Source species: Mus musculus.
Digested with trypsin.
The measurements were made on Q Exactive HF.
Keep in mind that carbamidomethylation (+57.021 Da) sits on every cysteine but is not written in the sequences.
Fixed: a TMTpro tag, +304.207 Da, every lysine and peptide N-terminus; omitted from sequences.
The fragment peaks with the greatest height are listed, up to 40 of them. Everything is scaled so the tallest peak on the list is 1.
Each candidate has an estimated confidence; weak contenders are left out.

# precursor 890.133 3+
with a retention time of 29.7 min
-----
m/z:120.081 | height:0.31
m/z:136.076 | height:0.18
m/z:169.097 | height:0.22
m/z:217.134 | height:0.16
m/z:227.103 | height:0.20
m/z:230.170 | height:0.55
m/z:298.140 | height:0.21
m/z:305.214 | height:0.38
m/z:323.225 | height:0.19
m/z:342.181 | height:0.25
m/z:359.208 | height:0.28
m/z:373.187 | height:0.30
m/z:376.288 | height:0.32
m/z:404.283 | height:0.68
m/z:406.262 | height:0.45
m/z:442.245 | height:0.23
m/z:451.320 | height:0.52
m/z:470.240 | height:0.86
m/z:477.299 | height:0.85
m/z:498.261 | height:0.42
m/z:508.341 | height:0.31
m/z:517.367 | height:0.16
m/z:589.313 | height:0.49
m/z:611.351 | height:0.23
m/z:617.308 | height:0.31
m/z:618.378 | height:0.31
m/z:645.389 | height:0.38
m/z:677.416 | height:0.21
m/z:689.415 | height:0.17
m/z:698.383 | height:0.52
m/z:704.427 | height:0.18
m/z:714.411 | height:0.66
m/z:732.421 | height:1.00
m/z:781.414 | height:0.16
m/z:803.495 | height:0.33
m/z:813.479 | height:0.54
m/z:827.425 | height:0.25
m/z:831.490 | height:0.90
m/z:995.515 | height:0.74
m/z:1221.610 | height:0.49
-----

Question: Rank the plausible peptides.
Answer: TAPASVPPFQFPEPAESCK (0.99)

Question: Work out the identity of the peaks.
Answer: y(1) 451.320 | y(2) 611.351 | y(3) 698.383 | y(4) 827.425 | y(6) 995.515 | y(6)++ 498.261 | y(8) 1221.610 | b(1) 406.262 | b(2) 477.299 | b(4) 645.389 | b(5) 732.421 | b(6) 831.490 | b(5)-H2O 714.411 | b(6)-H2O 813.479 | a(5) 704.427 | a(6) 803.495 | internal-AP 169.097 | internal-PE 227.103 | internal-EPA 298.140 | internal-PPF 342.181 | internal-PFQ 373.187 | internal-PPFQ 470.240 | internal-PPFQF 617.308 | immonium F 120.081 | cleaved tag 305.214